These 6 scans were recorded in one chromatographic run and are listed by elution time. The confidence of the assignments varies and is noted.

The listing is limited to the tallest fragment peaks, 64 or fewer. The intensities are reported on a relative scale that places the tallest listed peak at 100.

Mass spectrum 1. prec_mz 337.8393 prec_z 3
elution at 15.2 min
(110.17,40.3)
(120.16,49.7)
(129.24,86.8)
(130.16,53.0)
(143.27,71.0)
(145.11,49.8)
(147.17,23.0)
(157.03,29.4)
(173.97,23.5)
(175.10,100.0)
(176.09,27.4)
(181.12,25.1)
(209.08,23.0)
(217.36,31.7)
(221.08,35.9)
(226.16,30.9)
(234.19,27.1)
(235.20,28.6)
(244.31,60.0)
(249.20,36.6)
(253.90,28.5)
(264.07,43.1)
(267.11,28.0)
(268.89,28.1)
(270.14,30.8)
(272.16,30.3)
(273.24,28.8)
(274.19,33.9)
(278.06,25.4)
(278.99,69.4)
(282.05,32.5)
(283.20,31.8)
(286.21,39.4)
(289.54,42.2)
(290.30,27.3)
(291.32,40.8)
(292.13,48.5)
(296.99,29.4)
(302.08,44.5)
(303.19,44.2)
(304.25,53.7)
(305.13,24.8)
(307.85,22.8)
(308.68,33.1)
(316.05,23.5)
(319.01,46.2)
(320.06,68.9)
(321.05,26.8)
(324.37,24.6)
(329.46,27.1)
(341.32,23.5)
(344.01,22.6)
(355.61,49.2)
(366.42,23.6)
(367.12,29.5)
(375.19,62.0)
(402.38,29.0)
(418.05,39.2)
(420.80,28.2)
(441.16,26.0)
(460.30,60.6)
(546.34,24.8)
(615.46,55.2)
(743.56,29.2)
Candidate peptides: no confident match

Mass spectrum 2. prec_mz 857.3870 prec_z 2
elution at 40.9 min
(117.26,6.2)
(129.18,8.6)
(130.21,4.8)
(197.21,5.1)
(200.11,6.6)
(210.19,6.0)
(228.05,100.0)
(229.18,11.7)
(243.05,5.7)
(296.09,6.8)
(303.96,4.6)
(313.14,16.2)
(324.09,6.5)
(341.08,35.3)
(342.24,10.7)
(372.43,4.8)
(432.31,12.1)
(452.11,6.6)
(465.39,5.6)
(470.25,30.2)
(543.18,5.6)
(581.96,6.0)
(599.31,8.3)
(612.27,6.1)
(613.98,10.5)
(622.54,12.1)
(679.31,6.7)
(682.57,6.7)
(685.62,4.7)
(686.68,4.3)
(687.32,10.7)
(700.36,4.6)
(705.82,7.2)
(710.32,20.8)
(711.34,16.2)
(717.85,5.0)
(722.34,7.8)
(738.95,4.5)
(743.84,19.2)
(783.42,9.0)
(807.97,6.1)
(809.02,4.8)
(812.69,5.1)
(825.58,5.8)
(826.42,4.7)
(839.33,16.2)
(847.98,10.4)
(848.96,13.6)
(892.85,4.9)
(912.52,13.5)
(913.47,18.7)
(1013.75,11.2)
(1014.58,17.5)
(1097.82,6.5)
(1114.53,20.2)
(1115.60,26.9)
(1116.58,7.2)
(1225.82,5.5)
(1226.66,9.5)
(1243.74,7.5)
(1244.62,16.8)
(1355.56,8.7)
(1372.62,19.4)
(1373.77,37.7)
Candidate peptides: not identified

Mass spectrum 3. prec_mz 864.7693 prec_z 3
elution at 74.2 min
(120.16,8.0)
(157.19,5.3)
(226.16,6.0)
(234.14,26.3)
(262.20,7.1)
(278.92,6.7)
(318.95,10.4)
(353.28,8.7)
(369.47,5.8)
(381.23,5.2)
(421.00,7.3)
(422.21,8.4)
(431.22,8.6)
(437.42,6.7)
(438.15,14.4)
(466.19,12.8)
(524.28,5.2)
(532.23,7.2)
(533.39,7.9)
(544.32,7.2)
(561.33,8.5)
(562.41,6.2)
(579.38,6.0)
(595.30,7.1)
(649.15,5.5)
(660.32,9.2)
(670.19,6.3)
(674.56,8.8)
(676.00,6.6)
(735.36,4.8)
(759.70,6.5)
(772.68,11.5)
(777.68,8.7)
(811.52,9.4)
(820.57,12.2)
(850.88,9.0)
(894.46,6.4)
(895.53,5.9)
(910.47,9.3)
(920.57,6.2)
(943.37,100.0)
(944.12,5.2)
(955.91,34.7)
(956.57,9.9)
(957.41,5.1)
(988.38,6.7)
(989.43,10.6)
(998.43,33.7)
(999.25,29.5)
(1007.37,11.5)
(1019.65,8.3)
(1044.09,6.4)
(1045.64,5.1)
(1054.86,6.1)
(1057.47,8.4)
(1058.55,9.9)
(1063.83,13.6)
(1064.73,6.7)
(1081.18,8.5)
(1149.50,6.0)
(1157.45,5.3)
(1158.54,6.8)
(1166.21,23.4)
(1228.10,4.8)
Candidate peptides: none found

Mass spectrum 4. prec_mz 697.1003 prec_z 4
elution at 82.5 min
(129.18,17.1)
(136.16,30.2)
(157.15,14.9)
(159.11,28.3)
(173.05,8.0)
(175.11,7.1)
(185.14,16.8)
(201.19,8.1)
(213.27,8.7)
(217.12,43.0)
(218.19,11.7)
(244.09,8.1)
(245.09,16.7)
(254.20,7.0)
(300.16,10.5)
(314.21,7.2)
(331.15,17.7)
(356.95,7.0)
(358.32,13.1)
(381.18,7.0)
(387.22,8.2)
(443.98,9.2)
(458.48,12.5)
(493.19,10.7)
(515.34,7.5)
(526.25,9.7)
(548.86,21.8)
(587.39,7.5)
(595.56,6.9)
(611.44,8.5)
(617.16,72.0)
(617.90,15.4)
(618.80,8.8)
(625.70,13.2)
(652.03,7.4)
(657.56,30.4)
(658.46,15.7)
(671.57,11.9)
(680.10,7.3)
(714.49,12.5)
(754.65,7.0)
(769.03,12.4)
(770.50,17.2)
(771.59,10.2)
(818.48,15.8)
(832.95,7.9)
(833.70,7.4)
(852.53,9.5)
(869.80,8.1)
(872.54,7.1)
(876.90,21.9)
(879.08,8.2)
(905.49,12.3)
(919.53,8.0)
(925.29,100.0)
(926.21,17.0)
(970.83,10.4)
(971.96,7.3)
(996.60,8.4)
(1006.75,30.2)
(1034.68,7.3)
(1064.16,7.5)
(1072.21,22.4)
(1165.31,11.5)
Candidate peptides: {"MILVSVMYPSGAGTRFDMDYYLKK": 0.90}
Calculated monoisotopic mass: 2784.3689 Da; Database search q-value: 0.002
Fragment ions: {"925.29": "y16++", "617.16": "y16+++", "217.12": "a2", "136.16": "Imm-Y", "1006.75": "y17++", "1072.21": "y18++", "876.90": "y15++", "129.18": "y1-H2O", "245.09": "b2", "625.70": "b12++", "358.32": "b3", "714.49": "y5", "769.03": "y12++", "671.57": "y17+++", "1165.31": "y20++", "919.53": "b8-H2O", "832.95": "y14++", "1034.68": "b9"}

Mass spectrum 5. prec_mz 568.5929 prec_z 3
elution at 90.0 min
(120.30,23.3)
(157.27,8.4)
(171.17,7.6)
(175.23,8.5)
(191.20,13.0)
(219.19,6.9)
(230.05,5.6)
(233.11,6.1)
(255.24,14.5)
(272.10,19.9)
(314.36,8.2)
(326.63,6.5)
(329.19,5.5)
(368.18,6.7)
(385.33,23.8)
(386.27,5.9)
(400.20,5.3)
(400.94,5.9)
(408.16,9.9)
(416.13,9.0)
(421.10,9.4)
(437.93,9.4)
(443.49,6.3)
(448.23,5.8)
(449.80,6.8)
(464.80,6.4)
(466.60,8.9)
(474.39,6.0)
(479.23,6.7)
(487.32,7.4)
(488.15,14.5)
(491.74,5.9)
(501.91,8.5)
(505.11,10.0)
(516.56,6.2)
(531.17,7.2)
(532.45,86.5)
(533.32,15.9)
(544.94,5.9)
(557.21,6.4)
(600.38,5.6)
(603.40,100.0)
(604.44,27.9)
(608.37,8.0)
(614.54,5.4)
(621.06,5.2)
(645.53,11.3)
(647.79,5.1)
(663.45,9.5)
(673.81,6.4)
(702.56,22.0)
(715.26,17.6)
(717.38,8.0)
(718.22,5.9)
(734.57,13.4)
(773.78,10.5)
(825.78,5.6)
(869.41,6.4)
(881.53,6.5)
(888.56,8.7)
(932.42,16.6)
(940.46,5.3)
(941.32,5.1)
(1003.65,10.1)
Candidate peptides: unidentified

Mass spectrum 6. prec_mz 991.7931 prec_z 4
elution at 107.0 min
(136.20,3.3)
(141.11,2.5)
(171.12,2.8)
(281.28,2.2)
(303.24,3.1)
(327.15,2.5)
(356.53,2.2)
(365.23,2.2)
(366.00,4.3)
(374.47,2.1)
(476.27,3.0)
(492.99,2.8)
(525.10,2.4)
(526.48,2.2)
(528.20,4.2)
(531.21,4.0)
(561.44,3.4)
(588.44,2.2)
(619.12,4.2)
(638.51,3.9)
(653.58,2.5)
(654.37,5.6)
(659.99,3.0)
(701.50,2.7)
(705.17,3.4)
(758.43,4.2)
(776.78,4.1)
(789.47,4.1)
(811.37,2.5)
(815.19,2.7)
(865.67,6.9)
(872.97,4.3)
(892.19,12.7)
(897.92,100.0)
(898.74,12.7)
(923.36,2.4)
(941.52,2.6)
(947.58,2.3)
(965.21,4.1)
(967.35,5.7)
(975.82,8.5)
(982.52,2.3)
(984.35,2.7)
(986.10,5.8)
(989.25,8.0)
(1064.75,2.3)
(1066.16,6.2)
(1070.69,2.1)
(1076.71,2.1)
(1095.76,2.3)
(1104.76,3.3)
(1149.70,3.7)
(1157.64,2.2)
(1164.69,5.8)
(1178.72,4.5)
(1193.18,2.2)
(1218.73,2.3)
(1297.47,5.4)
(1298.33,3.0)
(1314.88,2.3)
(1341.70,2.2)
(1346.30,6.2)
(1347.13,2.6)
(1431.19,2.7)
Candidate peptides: {"LIGVAAEEASYAVPPIGPVPASAYALAANSELILNDLKR": 0.90}
Calculated monoisotopic mass: 3963.1357 Da; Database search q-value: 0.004
Fragment ions: {"897.92": "y26+++", "654.37": "b7", "758.43": "y6", "531.21": "y4", "136.20": "Imm-Y", "303.24": "y2", "941.52": "b10", "1314.88": "y11", "1157.64": "b12-H2O", "365.23": "b4-H2O"}

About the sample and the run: The sample under study is from Methylorubrum extorquens PA1. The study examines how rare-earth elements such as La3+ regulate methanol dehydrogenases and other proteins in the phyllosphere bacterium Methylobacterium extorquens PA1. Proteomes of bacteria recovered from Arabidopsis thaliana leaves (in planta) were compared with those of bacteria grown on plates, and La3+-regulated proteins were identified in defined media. Protease: trypsin. Setup: Orbitrap Fusion, HCD. Fragment m/z values are accurate only to about 0.5.